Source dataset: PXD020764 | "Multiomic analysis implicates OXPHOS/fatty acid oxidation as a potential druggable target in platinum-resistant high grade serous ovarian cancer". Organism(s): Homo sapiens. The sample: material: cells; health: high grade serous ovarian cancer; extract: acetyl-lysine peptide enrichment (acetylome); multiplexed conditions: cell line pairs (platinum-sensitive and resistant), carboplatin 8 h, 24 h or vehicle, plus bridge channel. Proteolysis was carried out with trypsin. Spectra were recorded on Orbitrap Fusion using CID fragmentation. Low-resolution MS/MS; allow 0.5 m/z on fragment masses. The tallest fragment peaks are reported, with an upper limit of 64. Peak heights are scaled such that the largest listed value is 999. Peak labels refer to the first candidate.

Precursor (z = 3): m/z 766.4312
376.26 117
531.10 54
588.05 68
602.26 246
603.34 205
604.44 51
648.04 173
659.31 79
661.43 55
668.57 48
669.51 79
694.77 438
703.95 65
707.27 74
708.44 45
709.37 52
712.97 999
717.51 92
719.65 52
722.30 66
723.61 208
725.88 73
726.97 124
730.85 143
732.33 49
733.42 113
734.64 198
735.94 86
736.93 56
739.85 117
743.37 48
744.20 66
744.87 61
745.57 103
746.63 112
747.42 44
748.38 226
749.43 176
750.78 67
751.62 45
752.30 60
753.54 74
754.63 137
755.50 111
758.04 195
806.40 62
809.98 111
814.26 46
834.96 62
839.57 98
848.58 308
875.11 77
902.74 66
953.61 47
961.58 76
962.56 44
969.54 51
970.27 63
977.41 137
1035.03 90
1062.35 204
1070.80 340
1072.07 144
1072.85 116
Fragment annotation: 376.26 is y1, 602.26 is y3, 746.63 is y9++, 806.40 is b5, 839.57 is b11-H2O++, 848.58 is b11++, 875.11 is y11++, 961.58 is b13++, 977.41 is y13++
Proposed peptide: (+229.16)-DGFSK(+42.01)SMVNTK(+229.16)PEK(+229.16)
Confidence: 99%
Modifications: a TMT 6/10/11-plex tag on the N-terminus, acetylation on K5, a TMT 6/10/11-plex tag on K11 and a TMT 6/10/11-plex tag on K14
Precursor mass error: +0.5 ppm
Matched intensity: 16%
Cleavages seen: 5 of 13
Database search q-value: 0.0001
Protein's organism: Homo sapiens
Residues whose order the peaks leave open: G2-F3, S4-K5, S6-K11, P12-E13